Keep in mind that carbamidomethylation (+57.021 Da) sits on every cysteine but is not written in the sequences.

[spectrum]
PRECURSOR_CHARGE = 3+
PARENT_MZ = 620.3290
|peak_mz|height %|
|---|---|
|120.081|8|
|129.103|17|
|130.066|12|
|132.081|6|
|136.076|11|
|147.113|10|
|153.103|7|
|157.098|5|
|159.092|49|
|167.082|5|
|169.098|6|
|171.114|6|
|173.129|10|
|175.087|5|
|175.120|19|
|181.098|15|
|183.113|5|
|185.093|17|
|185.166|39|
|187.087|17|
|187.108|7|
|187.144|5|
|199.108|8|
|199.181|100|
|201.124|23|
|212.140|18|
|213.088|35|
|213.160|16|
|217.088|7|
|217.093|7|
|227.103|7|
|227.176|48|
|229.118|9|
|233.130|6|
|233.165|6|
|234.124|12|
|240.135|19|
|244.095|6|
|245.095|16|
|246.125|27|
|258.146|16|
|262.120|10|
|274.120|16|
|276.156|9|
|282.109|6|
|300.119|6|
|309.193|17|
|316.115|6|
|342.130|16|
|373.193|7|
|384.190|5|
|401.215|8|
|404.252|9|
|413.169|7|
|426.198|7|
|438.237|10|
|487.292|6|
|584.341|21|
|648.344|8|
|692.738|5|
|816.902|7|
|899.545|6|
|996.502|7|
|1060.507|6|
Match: IILVSWSPDEAPM[Oxidation]KEK
Certainty: fairly high
Alternatives: n/a
Theoretical neutral mass: 1857.9546 Da
Backbone bonds with an ion: 6 of 15
Measured neutral mass: 1857.965 Da
Stretches of unproven order: L3-S7, P8-A11, P12-M13
Peak assignments:
129.103 → y1-H2O
130.066 → y2-NH3^2+
147.113 → y1
159.092 → immonium W
199.181 → a2
227.176 → b2
258.146 → y2-H2O
276.156 → y2
282.109 → int(SPD-H2O)
300.119 → int(SPD)
316.115 → int(DEA)
342.130 → int(PDE)
373.193 → int(PM[Oxidation]K)
404.252 → y3
413.169 → int(PDEA)
487.292 → y4-CH4SO
584.341 → y5-CH4SO
648.344 → y5
816.902 → y14^2+
996.502 → y9-CH4SO
1060.507 → y9

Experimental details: The sample derives from Mytilus galloprovincialis. The sample: material: digestive gland. The proteins were cleaved with trypsin. Mass spectrometer used: LTQ Orbitrap Velos.